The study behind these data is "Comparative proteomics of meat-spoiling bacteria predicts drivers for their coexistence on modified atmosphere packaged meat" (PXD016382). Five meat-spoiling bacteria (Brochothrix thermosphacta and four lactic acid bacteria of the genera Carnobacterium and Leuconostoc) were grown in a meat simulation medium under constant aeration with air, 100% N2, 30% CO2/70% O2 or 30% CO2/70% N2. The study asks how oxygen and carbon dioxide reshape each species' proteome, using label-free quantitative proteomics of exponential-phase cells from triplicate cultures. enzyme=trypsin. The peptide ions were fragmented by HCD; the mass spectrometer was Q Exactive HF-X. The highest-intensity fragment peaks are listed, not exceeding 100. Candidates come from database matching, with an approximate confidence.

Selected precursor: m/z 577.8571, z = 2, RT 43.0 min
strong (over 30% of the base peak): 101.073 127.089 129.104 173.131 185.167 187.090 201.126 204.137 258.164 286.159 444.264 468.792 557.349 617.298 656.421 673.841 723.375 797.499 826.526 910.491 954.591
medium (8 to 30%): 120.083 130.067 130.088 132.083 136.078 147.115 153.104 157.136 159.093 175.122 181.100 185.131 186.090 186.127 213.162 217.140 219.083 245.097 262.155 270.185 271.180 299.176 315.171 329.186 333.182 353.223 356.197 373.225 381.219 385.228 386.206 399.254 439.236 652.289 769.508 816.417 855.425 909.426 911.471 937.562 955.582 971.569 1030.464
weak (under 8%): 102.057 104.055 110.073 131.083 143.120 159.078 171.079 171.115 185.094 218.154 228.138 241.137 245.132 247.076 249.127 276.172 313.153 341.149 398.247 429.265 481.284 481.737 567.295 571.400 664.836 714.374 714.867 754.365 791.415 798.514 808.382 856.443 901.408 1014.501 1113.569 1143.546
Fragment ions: 101.073 = immonium Q, 173.131 = a2, 175.122 = y1, 201.126 = b2, 258.164 = y2-H2O, 270.185 = int GLV, 276.172 = y2, 299.176 = int QGL, 329.186 = b3, 356.197 = y3-NH3, 373.225 = y3, 386.206 = b4, 398.247 = int VQGL, 444.264 = y4, 468.792 = y9-H2O^2, 481.284 = b5-H2O, 557.349 = y5, 656.421 = y6, 769.508 = y7, 826.526 = y8, 937.562 = y9-NH3, 954.591 = y9
Peptide candidates:
1) TVQGLVIAPTR (near certain)
Mods: none
Formula: C51H91N15O15
Calculated monoisotopic mass: 1153.6819 Da
Precursor error: +15.3 ppm
Intensity explained: 35%
Bond coverage: 9 of 10
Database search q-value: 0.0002
Protein match: DEAD-box ATP-dependent RNA helicase CshA (cshA, A0AAW8RAM1)